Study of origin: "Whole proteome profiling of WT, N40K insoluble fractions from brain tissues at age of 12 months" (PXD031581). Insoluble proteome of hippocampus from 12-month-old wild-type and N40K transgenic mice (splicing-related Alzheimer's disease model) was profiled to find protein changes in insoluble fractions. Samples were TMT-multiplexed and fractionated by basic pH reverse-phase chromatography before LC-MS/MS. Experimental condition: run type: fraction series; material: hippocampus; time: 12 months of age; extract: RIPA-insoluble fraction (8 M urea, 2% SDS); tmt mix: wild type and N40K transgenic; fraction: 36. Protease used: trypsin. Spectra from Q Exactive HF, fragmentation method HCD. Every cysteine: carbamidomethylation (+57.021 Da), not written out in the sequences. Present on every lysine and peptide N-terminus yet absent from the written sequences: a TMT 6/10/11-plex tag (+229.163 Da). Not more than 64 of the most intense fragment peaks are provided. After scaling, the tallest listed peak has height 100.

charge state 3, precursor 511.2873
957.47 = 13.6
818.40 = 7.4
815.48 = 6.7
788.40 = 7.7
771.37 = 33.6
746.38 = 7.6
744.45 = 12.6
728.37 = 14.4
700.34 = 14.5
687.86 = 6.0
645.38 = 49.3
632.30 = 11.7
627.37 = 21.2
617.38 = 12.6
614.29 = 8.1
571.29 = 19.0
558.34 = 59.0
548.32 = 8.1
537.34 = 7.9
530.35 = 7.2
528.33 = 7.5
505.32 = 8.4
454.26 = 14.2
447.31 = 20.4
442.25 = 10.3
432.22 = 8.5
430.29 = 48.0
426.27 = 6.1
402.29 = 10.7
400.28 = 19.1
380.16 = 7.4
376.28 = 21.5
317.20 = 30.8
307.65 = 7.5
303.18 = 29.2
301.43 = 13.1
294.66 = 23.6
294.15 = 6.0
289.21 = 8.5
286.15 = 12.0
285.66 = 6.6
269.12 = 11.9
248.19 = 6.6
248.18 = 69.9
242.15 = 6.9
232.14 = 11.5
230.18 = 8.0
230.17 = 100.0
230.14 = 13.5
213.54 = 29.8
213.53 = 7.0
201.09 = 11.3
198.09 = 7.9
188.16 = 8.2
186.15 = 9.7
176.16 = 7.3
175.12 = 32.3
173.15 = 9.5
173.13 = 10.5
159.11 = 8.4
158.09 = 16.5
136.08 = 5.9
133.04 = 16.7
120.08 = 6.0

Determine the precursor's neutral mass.
1530.840 Da, calculated as (m/z − 1.00728) × 3.

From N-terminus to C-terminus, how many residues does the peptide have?
12 residues long.

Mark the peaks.
175.12 = y1 +R; 232.14 = y2 +G; 303.18 = y3 +A; 230.14 = y4^2+ +R; 294.66 = y5^2+ +E; 788.40 = y7 +AE; 317.20 = b1 +S; 430.29 = b2 +L; 558.34 = b3 +Q; 645.38 = b4 +S; 744.45 = b5 +V; 815.48 = b6 +A; 158.09 = y1-17; 286.15 = y3-17; 442.25 = y4-17; 571.29 = y5-17; 285.66 = y5-18^2+; 700.34 = y6-17; 771.37 = y7-17; 957.47 = y9-17; 627.37 = b4-18; 289.21 = a1; 402.29 = a2; 530.35 = a3; 617.38 = a4; 201.09 = int. AE; 242.15 = int. LQ; 230.17 = tag ion

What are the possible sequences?
SLQSVAEERAGR (0.99)

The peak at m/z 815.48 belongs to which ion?
Identity of m/z 815.48: b6 - the first 6 residues (SLQSVA), charge 1+.

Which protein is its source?
Large ribosomal subunit protein eL15 (Rpl15, Q9CZM2), residues 97 to 108.

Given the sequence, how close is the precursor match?
The m/z calculates to 511.2845, so the error is +5.5 ppm.